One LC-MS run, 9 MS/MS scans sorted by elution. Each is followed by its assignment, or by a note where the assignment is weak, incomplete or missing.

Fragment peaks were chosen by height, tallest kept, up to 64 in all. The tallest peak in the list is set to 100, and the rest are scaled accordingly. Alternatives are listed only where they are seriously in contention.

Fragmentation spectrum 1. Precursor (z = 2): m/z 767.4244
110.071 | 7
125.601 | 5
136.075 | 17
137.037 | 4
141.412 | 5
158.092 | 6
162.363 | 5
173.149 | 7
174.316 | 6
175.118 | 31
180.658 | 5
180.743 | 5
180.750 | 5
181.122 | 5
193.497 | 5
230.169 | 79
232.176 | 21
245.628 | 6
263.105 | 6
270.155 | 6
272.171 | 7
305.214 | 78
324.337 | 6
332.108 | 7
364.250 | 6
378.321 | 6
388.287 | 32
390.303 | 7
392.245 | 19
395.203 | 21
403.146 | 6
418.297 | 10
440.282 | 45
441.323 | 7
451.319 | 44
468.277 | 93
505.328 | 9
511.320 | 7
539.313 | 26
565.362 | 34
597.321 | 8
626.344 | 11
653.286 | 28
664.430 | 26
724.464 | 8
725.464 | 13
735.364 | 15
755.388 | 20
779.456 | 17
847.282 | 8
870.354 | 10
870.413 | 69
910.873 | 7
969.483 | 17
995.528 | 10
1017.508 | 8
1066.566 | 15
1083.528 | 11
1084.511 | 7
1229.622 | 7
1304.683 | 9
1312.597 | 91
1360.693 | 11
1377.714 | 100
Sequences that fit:
  [+304.2071]-YASEN[+0.9840]VNK[+304.2071] (confidence 99%)
Share of listed intensity explained: 45%
Ion assignments:
110.071 | 7 (n/a)
125.601 | 5 (n/a)
136.075 | 17 (Y immonium)
137.037 | 4 (n/a)
141.412 | 5 (n/a)
158.092 | 6 (n/a)
162.363 | 5 (n/a)
173.149 | 7 (n/a)
174.316 | 6 (n/a)
175.118 | 31 (n/a)
180.658 | 5 (n/a)
180.743 | 5 (n/a)
180.750 | 5 (n/a)
181.122 | 5 (n/a)
193.497 | 5 (n/a)
230.169 | 79 (n/a)
232.176 | 21 (n/a)
245.628 | 6 (n/a)
263.105 | 6 (n/a)
270.155 | 6 (n/a)
272.171 | 7 (n/a)
305.214 | 78 (cleaved tag)
324.337 | 6 (n/a)
332.108 | 7 (int(SEN[+0.9840]))
364.250 | 6 (n/a)
378.321 | 6 (n/a)
388.287 | 32 (n/a)
390.303 | 7 (n/a)
392.245 | 19 (n/a)
395.203 | 21 (n/a)
403.146 | 6 (int(ASEN[+0.9840]))
418.297 | 10 (n/a)
440.282 | 45 (a1+)
441.323 | 7 (n/a)
451.319 | 44 (y1+)
468.277 | 93 (b1+)
505.328 | 9 (n/a)
511.320 | 7 (a2+)
539.313 | 26 (b2+)
565.362 | 34 (y2+)
597.321 | 8 (n/a)
626.344 | 11 (b3+)
653.286 | 28 (n/a)
664.430 | 26 (y3+)
724.464 | 8 (n/a)
725.464 | 13 (n/a)
735.364 | 15 (n/a)
755.388 | 20 (b4+)
779.456 | 17 (y4+)
847.282 | 8 (n/a)
870.354 | 10 (n/a)
870.413 | 69 (b5+)
910.873 | 7 (n/a)
969.483 | 17 (b6+)
995.528 | 10 (y6+)
1017.508 | 8 (n/a)
1066.566 | 15 (y7+)
1083.528 | 11 (b7+)
1084.511 | 7 (n/a)
1229.622 | 7 (n/a)
1304.683 | 9 (n/a)
1312.597 | 91 (n/a)
1360.693 | 11 (n/a)
1377.714 | 100 (n/a)

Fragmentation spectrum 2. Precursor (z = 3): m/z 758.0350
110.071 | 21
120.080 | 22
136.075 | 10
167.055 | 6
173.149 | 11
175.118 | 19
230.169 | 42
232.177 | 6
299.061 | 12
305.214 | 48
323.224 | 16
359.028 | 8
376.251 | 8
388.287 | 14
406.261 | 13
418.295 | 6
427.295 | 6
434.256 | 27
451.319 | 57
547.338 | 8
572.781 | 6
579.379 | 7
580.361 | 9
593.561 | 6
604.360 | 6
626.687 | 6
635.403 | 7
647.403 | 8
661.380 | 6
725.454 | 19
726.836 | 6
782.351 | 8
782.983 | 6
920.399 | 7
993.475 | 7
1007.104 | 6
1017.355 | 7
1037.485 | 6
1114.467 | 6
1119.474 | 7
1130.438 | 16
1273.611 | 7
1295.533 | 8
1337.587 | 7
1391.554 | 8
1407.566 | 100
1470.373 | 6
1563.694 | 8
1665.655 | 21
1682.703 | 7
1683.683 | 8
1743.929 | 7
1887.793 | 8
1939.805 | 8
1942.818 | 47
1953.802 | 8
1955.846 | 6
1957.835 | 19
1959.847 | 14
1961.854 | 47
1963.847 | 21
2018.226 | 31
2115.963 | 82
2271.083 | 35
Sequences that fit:
  [+304.2071]-ELGSEC[+57.0215]GIEFDEEK[+304.2071] plus a sodium ion in place of a proton (+21.982 Da), site not determined (confidence 90%)
Protein: Dolichyl-diphosphooligosaccharide--protein glycosyltransferase 48 kDa subunit (Ddost, O54734)
Ion assignments:
110.071 | 21 (n/a)
120.080 | 22 (F immonium)
136.075 | 10 (n/a)
167.055 | 6 (n/a)
173.149 | 11 (n/a)
175.118 | 19 (n/a)
230.169 | 42 (n/a)
232.177 | 6 (n/a)
299.061 | 12 (n/a)
305.214 | 48 (cleaved tag)
323.224 | 16 (n/a)
359.028 | 8 (n/a)
376.251 | 8 (n/a)
388.287 | 14 (n/a)
406.261 | 13 (a1+)
418.295 | 6 (n/a)
427.295 | 6 (n/a)
434.256 | 27 (b1+)
451.319 | 57 (y1+)
547.338 | 8 (b2+)
572.781 | 6 (n/a)
579.379 | 7 (n/a)
580.361 | 9 (y2+)
593.561 | 6 (n/a)
604.360 | 6 (b3+)
626.687 | 6 (n/a)
635.403 | 7 (n/a)
647.403 | 8 (n/a)
661.380 | 6 (n/a)
725.454 | 19 (n/a)
726.836 | 6 (y9++)
782.351 | 8 (y10-H2O++)
782.983 | 6 (n/a)
920.399 | 7 (n/a)
993.475 | 7 (y5+)
1007.104 | 6 (n/a)
1017.355 | 7 (n/a)
1037.485 | 6 (b7+)
1114.467 | 6 (n/a)
1119.474 | 7 (n/a)
1130.438 | 16 (n/a)
1273.611 | 7 (n/a)
1295.533 | 8 (n/a)
1337.587 | 7 (n/a)
1391.554 | 8 (n/a)
1407.566 | 100 (n/a)
1470.373 | 6 (n/a)
1563.694 | 8 (b11+)
1665.655 | 21 (n/a)
1682.703 | 7 (n/a)
1683.683 | 8 (n/a)
1743.929 | 7 (n/a)
1887.793 | 8 (n/a)
1939.805 | 8 (n/a)
1942.818 | 47 (n/a)
1953.802 | 8 (n/a)
1955.846 | 6 (n/a)
1957.835 | 19 (n/a)
1959.847 | 14 (n/a)
1961.854 | 47 (n/a)
1963.847 | 21 (n/a)
2018.226 | 31 (n/a)
2115.963 | 82 (n/a)
2271.083 | 35 (n/a)

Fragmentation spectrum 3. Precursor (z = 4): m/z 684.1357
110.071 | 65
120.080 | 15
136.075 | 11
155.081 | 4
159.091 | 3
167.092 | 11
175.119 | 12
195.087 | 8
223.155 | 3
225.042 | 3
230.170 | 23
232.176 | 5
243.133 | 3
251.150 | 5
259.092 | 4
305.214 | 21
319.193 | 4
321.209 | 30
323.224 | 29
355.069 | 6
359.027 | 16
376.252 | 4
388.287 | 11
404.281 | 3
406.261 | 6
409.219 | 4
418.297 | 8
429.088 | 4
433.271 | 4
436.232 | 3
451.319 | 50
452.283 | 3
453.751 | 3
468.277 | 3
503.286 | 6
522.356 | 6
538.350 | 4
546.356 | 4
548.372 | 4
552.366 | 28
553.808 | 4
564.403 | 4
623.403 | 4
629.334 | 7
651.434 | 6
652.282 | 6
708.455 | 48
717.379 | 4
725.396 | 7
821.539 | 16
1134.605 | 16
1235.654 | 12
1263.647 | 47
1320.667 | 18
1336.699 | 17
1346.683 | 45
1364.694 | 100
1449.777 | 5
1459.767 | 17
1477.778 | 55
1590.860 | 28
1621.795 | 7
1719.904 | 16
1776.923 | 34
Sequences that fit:
  [+304.2071]-AGLLQRALEHFTDLYDIK[+304.2071] + a sodium ion in place of a proton (+21.982 Da) (site open) (confidence 30%)
  none of these (confidence 70%)
Ion assignments:
110.071 | 65 (H immonium)
120.080 | 15 (F immonium)
136.075 | 11 (Y immonium)
155.081 | 4 (n/a)
159.091 | 3 (n/a)
167.092 | 11 (n/a)
175.119 | 12 (n/a)
195.087 | 8 (n/a)
223.155 | 3 (n/a)
225.042 | 3 (n/a)
230.170 | 23 (n/a)
232.176 | 5 (n/a)
243.133 | 3 (n/a)
251.150 | 5 (n/a)
259.092 | 4 (n/a)
305.214 | 21 (cleaved tag)
319.193 | 4 (n/a)
321.209 | 30 (n/a)
323.224 | 29 (n/a)
355.069 | 6 (n/a)
359.027 | 16 (n/a)
376.252 | 4 (b1+)
388.287 | 11 (n/a)
404.281 | 3 (n/a)
406.261 | 6 (n/a)
409.219 | 4 (n/a)
418.297 | 8 (n/a)
429.088 | 4 (n/a)
433.271 | 4 (b2+)
436.232 | 3 (n/a)
451.319 | 50 (y1+)
452.283 | 3 (n/a)
453.751 | 3 (n/a)
468.277 | 3 (n/a)
503.286 | 6 (n/a)
522.356 | 6 (n/a)
538.350 | 4 (n/a)
546.356 | 4 (b3+)
548.372 | 4 (n/a)
552.366 | 28 (n/a)
553.808 | 4 (n/a)
564.403 | 4 (y2+)
623.403 | 4 (n/a)
629.334 | 7 (n/a)
651.434 | 6 (n/a)
652.282 | 6 (n/a)
708.455 | 48 (n/a)
717.379 | 4 (n/a)
725.396 | 7 (n/a)
821.539 | 16 (n/a)
1134.605 | 16 (n/a)
1235.654 | 12 (n/a)
1263.647 | 47 (n/a)
1320.667 | 18 (n/a)
1336.699 | 17 (n/a)
1346.683 | 45 (n/a)
1364.694 | 100 (n/a)
1449.777 | 5 (n/a)
1459.767 | 17 (n/a)
1477.778 | 55 (n/a)
1590.860 | 28 (n/a)
1621.795 | 7 (n/a)
1719.904 | 16 (n/a)
1776.923 | 34 (n/a)

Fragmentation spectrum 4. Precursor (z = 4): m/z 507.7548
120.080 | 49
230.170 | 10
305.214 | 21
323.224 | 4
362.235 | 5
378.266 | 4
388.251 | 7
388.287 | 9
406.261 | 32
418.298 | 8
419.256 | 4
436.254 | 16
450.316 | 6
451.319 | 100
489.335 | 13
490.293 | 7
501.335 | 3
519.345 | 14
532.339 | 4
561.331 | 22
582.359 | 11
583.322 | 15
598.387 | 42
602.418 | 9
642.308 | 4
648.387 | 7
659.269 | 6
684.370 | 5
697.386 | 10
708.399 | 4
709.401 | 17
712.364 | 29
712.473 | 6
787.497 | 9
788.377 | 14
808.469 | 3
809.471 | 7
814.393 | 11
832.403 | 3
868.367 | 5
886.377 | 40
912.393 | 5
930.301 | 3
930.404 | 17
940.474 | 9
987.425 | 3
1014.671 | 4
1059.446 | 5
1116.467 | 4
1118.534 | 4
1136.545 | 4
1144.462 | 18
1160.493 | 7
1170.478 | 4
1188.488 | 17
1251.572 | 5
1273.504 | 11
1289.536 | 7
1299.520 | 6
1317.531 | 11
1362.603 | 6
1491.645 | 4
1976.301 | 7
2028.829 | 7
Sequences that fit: no peptide assigned

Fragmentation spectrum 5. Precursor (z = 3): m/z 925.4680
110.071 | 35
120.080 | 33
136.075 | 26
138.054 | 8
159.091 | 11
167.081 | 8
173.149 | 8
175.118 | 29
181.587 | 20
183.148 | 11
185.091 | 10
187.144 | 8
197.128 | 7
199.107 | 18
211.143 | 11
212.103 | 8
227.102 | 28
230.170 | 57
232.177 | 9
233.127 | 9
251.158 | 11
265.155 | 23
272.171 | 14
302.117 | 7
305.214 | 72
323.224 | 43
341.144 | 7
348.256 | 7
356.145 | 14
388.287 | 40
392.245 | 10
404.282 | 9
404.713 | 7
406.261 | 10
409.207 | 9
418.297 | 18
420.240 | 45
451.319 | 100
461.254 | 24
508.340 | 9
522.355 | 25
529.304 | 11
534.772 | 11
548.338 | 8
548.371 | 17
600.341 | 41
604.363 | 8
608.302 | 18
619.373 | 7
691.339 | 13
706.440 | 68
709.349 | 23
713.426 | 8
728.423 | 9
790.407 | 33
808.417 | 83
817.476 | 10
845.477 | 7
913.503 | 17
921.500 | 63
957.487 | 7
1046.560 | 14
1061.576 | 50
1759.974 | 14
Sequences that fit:
  [+304.2071]-N[+0.9840]GMTVLM[+15.9949]MGSADALPEEPSAK[+304.2071] (confidence 80%)
  [+304.2071]-N[+0.9840]GMTVLMM[+15.9949]GSADALPEEPSAK[+304.2071] (confidence 10%)
Protein: Ubiquitin carboxyl-terminal hydrolase 14 (Usp14, Q9JMA1)
Ion assignments (top candidate):
110.071 | 35 (n/a)
120.080 | 33 (n/a)
136.075 | 26 (n/a)
138.054 | 8 (n/a)
159.091 | 11 (n/a)
167.081 | 8 (n/a)
173.149 | 8 (n/a)
175.118 | 29 (n/a)
181.587 | 20 (n/a)
183.148 | 11 (n/a)
185.091 | 10 (n/a)
187.144 | 8 (n/a)
197.128 | 7 (n/a)
199.107 | 18 (n/a)
211.143 | 11 (n/a)
212.103 | 8 (n/a)
227.102 | 28 (n/a)
230.170 | 57 (n/a)
232.177 | 9 (n/a)
233.127 | 9 (n/a)
251.158 | 11 (n/a)
265.155 | 23 (n/a)
272.171 | 14 (n/a)
302.117 | 7 (n/a)
305.214 | 72 (cleaved tag)
323.224 | 43 (n/a)
341.144 | 7 (n/a)
348.256 | 7 (n/a)
356.145 | 14 (int(PEE))
388.287 | 40 (n/a)
392.245 | 10 (a1+)
404.282 | 9 (n/a)
404.713 | 7 (n/a)
406.261 | 10 (n/a)
409.207 | 9 (n/a)
418.297 | 18 (n/a)
420.240 | 45 (b1+)
451.319 | 100 (y1+)
461.254 | 24 (n/a)
508.340 | 9 (n/a)
522.355 | 25 (y2+)
529.304 | 11 (n/a)
534.772 | 11 (n/a)
548.338 | 8 (n/a)
548.371 | 17 (n/a)
600.341 | 41 (n/a)
604.363 | 8 (n/a)
608.302 | 18 (b3+)
619.373 | 7 (n/a)
691.339 | 13 (b4-H2O+)
706.440 | 68 (y4+)
709.349 | 23 (b4+)
713.426 | 8 (n/a)
728.423 | 9 (n/a)
790.407 | 33 (b5-H2O+)
808.417 | 83 (b5+)
817.476 | 10 (y5-H2O+)
845.477 | 7 (n/a)
913.503 | 17 (n/a)
921.500 | 63 (b6+)
957.487 | 7 (n/a)
1046.560 | 14 (n/a)
1061.576 | 50 (y7+)
1759.974 | 14 (n/a)

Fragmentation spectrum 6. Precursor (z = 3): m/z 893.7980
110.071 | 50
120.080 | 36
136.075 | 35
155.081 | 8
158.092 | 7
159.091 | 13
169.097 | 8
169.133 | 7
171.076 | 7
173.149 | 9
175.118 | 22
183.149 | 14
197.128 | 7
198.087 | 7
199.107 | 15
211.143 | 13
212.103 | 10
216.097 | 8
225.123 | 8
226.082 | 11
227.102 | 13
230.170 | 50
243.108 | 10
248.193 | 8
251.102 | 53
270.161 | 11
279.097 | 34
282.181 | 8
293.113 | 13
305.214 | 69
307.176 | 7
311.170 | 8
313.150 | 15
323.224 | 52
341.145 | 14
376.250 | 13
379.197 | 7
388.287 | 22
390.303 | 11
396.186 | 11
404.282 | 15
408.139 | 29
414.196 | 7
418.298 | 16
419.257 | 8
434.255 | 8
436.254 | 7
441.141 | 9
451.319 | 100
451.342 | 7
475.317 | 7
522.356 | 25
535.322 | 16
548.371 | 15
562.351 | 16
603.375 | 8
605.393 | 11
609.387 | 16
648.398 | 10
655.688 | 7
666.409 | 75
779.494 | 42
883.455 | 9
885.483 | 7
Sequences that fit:
  DYEIENQNPLASPTNTLLGSAK[+304.2071] (confidence 90%)
Share of listed intensity explained: 45%; Protein: FMR1-interacting protein NUFIP2 (Nufip2, Q5F2E7)
Ion assignments:
110.071 | 50 (n/a)
120.080 | 36 (n/a)
136.075 | 35 (Y immonium)
155.081 | 8 (n/a)
158.092 | 7 (n/a)
159.091 | 13 (n/a)
169.097 | 8 (n/a)
169.133 | 7 (n/a)
171.076 | 7 (n/a)
173.149 | 9 (n/a)
175.118 | 22 (n/a)
183.149 | 14 (n/a)
197.128 | 7 (n/a)
198.087 | 7 (int(GSA-H2O))
199.107 | 15 (n/a)
211.143 | 13 (n/a)
212.103 | 10 (n/a)
216.097 | 8 (int(GSA))
225.123 | 8 (n/a)
226.082 | 11 (n/a)
227.102 | 13 (n/a)
230.170 | 50 (n/a)
243.108 | 10 (n/a)
248.193 | 8 (n/a)
251.102 | 53 (a2+)
270.161 | 11 (n/a)
279.097 | 34 (b2+)
282.181 | 8 (int(PLA))
293.113 | 13 (n/a)
305.214 | 69 (cleaved tag)
307.176 | 7 (n/a)
311.170 | 8 (n/a)
313.150 | 15 (int(PTN))
323.224 | 52 (n/a)
341.145 | 14 (n/a)
376.250 | 13 (n/a)
379.197 | 7 (n/a)
388.287 | 22 (n/a)
390.303 | 11 (n/a)
396.186 | 11 (n/a)
404.282 | 15 (n/a)
408.139 | 29 (b3+)
414.196 | 7 (int(PTNT))
418.298 | 16 (n/a)
419.257 | 8 (n/a)
434.255 | 8 (n/a)
436.254 | 7 (n/a)
441.141 | 9 (n/a)
451.319 | 100 (y1+)
451.342 | 7 (n/a)
475.317 | 7 (n/a)
522.356 | 25 (y2+)
535.322 | 16 (n/a)
548.371 | 15 (n/a)
562.351 | 16 (n/a)
603.375 | 8 (n/a)
605.393 | 11 (n/a)
609.387 | 16 (y3+)
648.398 | 10 (y4-H2O+)
655.688 | 7 (n/a)
666.409 | 75 (y4+)
779.494 | 42 (y5+)
883.455 | 9 (n/a)
885.483 | 7 (n/a)

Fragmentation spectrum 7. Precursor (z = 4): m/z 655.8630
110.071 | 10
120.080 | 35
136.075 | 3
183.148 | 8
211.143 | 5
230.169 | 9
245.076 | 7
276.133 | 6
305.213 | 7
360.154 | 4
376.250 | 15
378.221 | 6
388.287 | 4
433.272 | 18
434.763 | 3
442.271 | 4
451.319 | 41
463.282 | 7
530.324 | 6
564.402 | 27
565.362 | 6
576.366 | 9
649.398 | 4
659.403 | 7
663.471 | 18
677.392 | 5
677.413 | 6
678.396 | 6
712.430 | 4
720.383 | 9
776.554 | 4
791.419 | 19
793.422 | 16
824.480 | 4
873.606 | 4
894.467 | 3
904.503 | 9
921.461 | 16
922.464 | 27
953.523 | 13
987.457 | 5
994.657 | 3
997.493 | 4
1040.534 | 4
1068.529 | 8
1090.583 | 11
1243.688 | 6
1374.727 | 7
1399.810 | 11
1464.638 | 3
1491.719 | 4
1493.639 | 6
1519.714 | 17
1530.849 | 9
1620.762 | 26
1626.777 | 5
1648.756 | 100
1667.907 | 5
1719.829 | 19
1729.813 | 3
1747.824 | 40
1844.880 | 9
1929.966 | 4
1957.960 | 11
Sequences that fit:
  [+304.2071]-ASITFEHMFEEVPIVIK[+304.2071], carrying a sodium ion in place of a proton (+21.982 Da) at an undetermined site (confidence 90%)
Protein: Eukaryotic translation initiation factor 3 subunit H (Eif3h, Q91WK2)
Ion assignments:
110.071 | 10 (H immonium)
120.080 | 35 (F immonium)
136.075 | 3 (n/a)
183.148 | 8 (int(PI-CO))
211.143 | 5 (int(PI))
230.169 | 9 (n/a)
245.076 | 7 (n/a)
276.133 | 6 (n/a)
305.213 | 7 (cleaved tag)
360.154 | 4 (n/a)
376.250 | 15 (b1+)
378.221 | 6 (n/a)
388.287 | 4 (n/a)
433.272 | 18 (n/a)
434.763 | 3 (n/a)
442.271 | 4 (n/a)
451.319 | 41 (y1+)
463.282 | 7 (b2+)
530.324 | 6 (n/a)
564.402 | 27 (y2+)
565.362 | 6 (n/a)
576.366 | 9 (b3+)
649.398 | 4 (n/a)
659.403 | 7 (b4-H2O+)
663.471 | 18 (y3+)
677.392 | 5 (n/a)
677.413 | 6 (b4+)
678.396 | 6 (n/a)
712.430 | 4 (n/a)
720.383 | 9 (n/a)
776.554 | 4 (y4+)
791.419 | 19 (n/a)
793.422 | 16 (n/a)
824.480 | 4 (b5+)
873.606 | 4 (y5+)
894.467 | 3 (n/a)
904.503 | 9 (n/a)
921.461 | 16 (n/a)
922.464 | 27 (n/a)
953.523 | 13 (b6+)
987.457 | 5 (n/a)
994.657 | 3 (n/a)
997.493 | 4 (n/a)
1040.534 | 4 (n/a)
1068.529 | 8 (n/a)
1090.583 | 11 (b7+)
1243.688 | 6 (n/a)
1374.727 | 7 (n/a)
1399.810 | 11 (y9+)
1464.638 | 3 (n/a)
1491.719 | 4 (n/a)
1493.639 | 6 (n/a)
1519.714 | 17 (n/a)
1530.849 | 9 (y10+)
1620.762 | 26 (a11+)
1626.777 | 5 (n/a)
1648.756 | 100 (b11+)
1667.907 | 5 (y11+)
1719.829 | 19 (a12+)
1729.813 | 3 (b12-H2O+)
1747.824 | 40 (b12+)
1844.880 | 9 (b13+)
1929.966 | 4 (a14+)
1957.960 | 11 (b14+)

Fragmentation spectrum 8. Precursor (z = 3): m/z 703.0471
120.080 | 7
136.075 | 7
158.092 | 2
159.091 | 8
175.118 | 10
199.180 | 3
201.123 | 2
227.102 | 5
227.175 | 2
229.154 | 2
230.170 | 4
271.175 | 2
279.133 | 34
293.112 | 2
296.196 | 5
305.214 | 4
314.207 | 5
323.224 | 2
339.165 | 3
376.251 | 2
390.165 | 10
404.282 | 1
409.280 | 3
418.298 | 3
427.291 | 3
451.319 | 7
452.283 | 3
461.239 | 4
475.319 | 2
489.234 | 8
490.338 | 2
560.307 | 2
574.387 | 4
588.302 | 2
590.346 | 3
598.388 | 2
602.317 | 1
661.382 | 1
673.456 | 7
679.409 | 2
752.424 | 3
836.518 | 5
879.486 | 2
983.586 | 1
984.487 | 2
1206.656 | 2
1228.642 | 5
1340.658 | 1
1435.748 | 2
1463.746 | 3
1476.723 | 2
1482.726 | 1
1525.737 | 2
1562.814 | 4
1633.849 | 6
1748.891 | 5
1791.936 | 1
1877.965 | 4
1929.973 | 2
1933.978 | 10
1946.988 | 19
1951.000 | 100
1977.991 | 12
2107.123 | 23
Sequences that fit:
  [+304.2071]-FLNAEALQSYVAWLR plus a sodium ion in place of a proton (+21.982 Da), site not determined (confidence 40%)
  none of these (confidence 60%)
Ion assignments:
120.080 | 7 (F immonium)
136.075 | 7 (Y immonium)
158.092 | 2 (y1-NH3+)
159.091 | 8 (W immonium)
175.118 | 10 (y1+)
199.180 | 3 (n/a)
201.123 | 2 (n/a)
227.102 | 5 (n/a)
227.175 | 2 (n/a)
229.154 | 2 (n/a)
230.170 | 4 (n/a)
271.175 | 2 (y2-NH3+)
279.133 | 34 (n/a)
293.112 | 2 (n/a)
296.196 | 5 (n/a)
305.214 | 4 (cleaved tag)
314.207 | 5 (n/a)
323.224 | 2 (n/a)
339.165 | 3 (n/a)
376.251 | 2 (n/a)
390.165 | 10 (n/a)
404.282 | 1 (n/a)
409.280 | 3 (n/a)
418.298 | 3 (n/a)
427.291 | 3 (n/a)
451.319 | 7 (n/a)
452.283 | 3 (b1+)
461.239 | 4 (n/a)
475.319 | 2 (n/a)
489.234 | 8 (n/a)
490.338 | 2 (n/a)
560.307 | 2 (n/a)
574.387 | 4 (n/a)
588.302 | 2 (n/a)
590.346 | 3 (n/a)
598.388 | 2 (n/a)
602.317 | 1 (n/a)
661.382 | 1 (n/a)
673.456 | 7 (n/a)
679.409 | 2 (b3+)
752.424 | 3 (n/a)
836.518 | 5 (n/a)
879.486 | 2 (n/a)
983.586 | 1 (n/a)
984.487 | 2 (n/a)
1206.656 | 2 (y10+)
1228.642 | 5 (n/a)
1340.658 | 1 (y11-NH3+)
1435.748 | 2 (a10+)
1463.746 | 3 (b10+)
1476.723 | 2 (n/a)
1482.726 | 1 (n/a)
1525.737 | 2 (y13-NH3+)
1562.814 | 4 (b11+)
1633.849 | 6 (b12+)
1748.891 | 5 (n/a)
1791.936 | 1 (n/a)
1877.965 | 4 (n/a)
1929.973 | 2 (n/a)
1933.978 | 10 (n/a)
1946.988 | 19 (n/a)
1951.000 | 100 (n/a)
1977.991 | 12 (n/a)
2107.123 | 23 (prec+)

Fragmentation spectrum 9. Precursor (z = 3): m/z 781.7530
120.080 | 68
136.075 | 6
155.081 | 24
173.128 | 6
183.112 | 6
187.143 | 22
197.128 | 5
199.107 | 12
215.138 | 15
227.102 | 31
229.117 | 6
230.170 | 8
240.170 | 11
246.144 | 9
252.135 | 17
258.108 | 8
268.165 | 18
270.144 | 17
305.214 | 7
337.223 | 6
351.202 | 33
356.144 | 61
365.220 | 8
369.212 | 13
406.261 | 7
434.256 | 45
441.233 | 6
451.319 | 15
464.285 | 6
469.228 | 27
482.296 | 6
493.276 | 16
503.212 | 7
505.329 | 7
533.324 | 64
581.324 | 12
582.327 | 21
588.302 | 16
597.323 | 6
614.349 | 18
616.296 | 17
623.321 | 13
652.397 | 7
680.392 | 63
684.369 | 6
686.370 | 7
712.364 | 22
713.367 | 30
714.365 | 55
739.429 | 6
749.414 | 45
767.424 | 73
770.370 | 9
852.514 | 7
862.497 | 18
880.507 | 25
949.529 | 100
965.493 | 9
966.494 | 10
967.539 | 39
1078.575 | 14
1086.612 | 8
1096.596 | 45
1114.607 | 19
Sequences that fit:
  [+304.2071]-EVFSLSFPEELFPGITLN (confidence 99%)
Share of listed intensity explained: 71%; Protein: Iron-responsive element-binding protein 2 (Ireb2, Q811J3); Cleavage: one end was not made by the enzyme
Ion assignments:
120.080 | 68 (F immonium)
136.075 | 6 (n/a)
155.081 | 24 (int(PG))
173.128 | 6 (n/a)
183.112 | 6 (n/a)
187.143 | 22 (int(IT-CO))
197.128 | 5 (int(IT-H2O))
199.107 | 12 (int(PE-CO))
215.138 | 15 (int(IT))
227.102 | 31 (int(PE))
229.117 | 6 (y2-NH3+)
230.170 | 8 (n/a)
240.170 | 11 (n/a)
246.144 | 9 (y2+)
252.135 | 17 (n/a)
258.108 | 8 (n/a)
268.165 | 18 (int(PGI))
270.144 | 17 (n/a)
305.214 | 7 (cleaved tag)
337.223 | 6 (n/a)
351.202 | 33 (n/a)
356.144 | 61 (int(PEE))
365.220 | 8 (n/a)
369.212 | 13 (int(PGIT))
406.261 | 7 (a1+)
434.256 | 45 (b1+)
441.233 | 6 (n/a)
451.319 | 15 (n/a)
464.285 | 6 (n/a)
469.228 | 27 (int(PEEL))
482.296 | 6 (int(PGITL))
493.276 | 16 (n/a)
503.212 | 7 (int(FPEE))
505.329 | 7 (a2+)
533.324 | 64 (b2+)
581.324 | 12 (n/a)
582.327 | 21 (n/a)
588.302 | 16 (n/a)
597.323 | 6 (y6-NH3+)
614.349 | 18 (y6+)
616.296 | 17 (int(PEELF))
623.321 | 13 (n/a)
652.397 | 7 (a3+)
680.392 | 63 (b3+)
684.369 | 6 (n/a)
686.370 | 7 (n/a)
712.364 | 22 (n/a)
713.367 | 30 (n/a)
714.365 | 55 (n/a)
739.429 | 6 (a4+)
749.414 | 45 (b4-H2O+)
767.424 | 73 (b4+)
770.370 | 9 (n/a)
852.514 | 7 (a5+)
862.497 | 18 (b5-H2O+)
880.507 | 25 (b5+)
949.529 | 100 (b6-H2O+)
965.493 | 9 (n/a)
966.494 | 10 (n/a)
967.539 | 39 (b6+)
1078.575 | 14 (n/a)
1086.612 | 8 (a7+)
1096.596 | 45 (b7-H2O+)
1114.607 | 19 (b7+)

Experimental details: The sample was taken from Mus musculus. Sample details: material: chondrocytes; extract: total protein (unenriched); fraction: 11. Cleaved with trypsin. The mass spectrometer was Orbitrap Fusion Lumos.